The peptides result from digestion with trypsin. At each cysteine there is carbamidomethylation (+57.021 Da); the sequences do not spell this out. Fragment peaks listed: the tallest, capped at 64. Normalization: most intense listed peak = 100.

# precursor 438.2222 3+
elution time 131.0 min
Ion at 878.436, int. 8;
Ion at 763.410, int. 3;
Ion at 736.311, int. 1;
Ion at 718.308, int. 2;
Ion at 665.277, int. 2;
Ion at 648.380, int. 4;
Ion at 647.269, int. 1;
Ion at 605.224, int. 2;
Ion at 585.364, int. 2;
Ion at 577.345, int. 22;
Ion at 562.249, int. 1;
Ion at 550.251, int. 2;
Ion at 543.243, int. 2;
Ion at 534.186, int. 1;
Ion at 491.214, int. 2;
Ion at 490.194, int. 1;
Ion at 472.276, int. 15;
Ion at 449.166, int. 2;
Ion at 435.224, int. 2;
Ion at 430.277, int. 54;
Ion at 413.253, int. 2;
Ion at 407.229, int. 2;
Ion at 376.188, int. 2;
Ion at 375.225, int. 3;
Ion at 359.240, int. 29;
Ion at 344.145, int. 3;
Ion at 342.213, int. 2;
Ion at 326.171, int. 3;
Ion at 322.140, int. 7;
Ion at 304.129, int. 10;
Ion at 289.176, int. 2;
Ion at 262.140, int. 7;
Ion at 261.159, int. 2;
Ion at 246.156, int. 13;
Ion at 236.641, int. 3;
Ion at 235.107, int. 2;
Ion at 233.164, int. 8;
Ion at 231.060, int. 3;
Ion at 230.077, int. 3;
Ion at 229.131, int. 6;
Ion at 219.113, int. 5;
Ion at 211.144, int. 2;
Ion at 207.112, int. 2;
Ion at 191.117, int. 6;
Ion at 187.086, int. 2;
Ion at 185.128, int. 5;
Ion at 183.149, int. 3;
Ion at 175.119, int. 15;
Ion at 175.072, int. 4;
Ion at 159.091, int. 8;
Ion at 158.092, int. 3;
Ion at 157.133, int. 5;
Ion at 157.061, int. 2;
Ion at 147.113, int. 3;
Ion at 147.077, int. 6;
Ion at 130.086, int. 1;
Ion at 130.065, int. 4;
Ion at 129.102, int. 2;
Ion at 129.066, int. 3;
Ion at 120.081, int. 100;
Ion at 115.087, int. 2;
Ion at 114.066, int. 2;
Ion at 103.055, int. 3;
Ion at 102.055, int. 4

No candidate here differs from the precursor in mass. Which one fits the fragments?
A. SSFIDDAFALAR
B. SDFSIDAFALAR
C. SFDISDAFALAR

Option A.

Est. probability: 0.99
Assigned peaks: 120.08: imm. F; 430.28: y4; 359.24: y3; 577.35: y5; 175.12: y1; 246.16: y2; 304.13: b3-18; 878.44: y8; 233.16: FI-28 internal; 322.14: b3; 147.08: a2; 229.13: y2-17; 191.12: AF-28 internal; 185.13: AL internal; 219.11: AF internal; 157.13: AL-28 internal; 175.07: b2; 648.38: y6; 763.41: y7; 158.09: y1-17; 231.06: DD internal; 344.15: IDD internal; 207.11: SF-28 internal; 435.22: b4; 491.21: FIDD internal; 376.19: FID internal; 261.16: FI internal; 342.21: y3-17; 449.17: DDAF internal; 289.18: y5(2+); 550.25: b5; 665.28: b6; 235.11: SF internal; 718.31: b7-18; 413.25: y4-17; 407.23: a4; 157.06: b2-18; 736.31: b7; 647.27: b6-18
Apparently also in the isolation window: DGGLEAWLPLDK/3 at m/z 438.56, with 147.11: y1; 230.08: b3; 262.14: y2; 375.23: y3; 472.28: y4; 543.24: b6; 585.36: y5